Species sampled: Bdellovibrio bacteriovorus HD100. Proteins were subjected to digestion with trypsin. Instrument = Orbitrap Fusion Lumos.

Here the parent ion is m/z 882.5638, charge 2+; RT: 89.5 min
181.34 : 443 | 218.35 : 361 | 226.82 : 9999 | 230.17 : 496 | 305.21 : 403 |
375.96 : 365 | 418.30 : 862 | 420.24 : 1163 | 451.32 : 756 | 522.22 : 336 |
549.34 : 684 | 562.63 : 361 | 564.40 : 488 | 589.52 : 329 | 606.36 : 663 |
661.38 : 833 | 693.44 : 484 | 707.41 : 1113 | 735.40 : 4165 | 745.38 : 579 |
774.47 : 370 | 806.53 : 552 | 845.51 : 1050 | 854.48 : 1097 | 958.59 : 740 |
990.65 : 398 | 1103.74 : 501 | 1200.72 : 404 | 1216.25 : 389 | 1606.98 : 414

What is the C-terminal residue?
It is lysine (K).

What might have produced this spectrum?
(tmtpro)-DLQLAILELK(tmtpro) - 0.99

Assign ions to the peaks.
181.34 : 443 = ? | 218.35 : 361 = ? | 226.82 : 9999 = ? | 230.17 : 496 = ? | 305.21 : 403 = whole tag |
375.96 : 365 = ? | 418.30 : 862 = ? | 420.24 : 1163 = b1 | 451.32 : 756 = y1 | 522.22 : 336 = ? |
549.34 : 684 = ? | 562.63 : 361 = ? | 564.40 : 488 = y2 | 589.52 : 329 = ? | 606.36 : 663 = ? |
661.38 : 833 = b3 | 693.44 : 484 = y3 | 707.41 : 1113 = ? | 735.40 : 4165 = ? | 745.38 : 579 = ? |
774.47 : 370 = b4 | 806.53 : 552 = y4 | 845.51 : 1050 = b5 | 854.48 : 1097 = ? | 958.59 : 740 = b6 |
990.65 : 398 = y6 | 1103.74 : 501 = y7 | 1200.72 : 404 = b8 | 1216.25 : 389 = ? | 1606.98 : 414 = ?

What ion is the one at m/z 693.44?
What appears at m/z 693.44 is y3, namely the last 3 residues (ELK), charge 1+.

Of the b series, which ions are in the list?
b1, b3, b4, b5, b6 and b8.

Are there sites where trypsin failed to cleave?
No, none.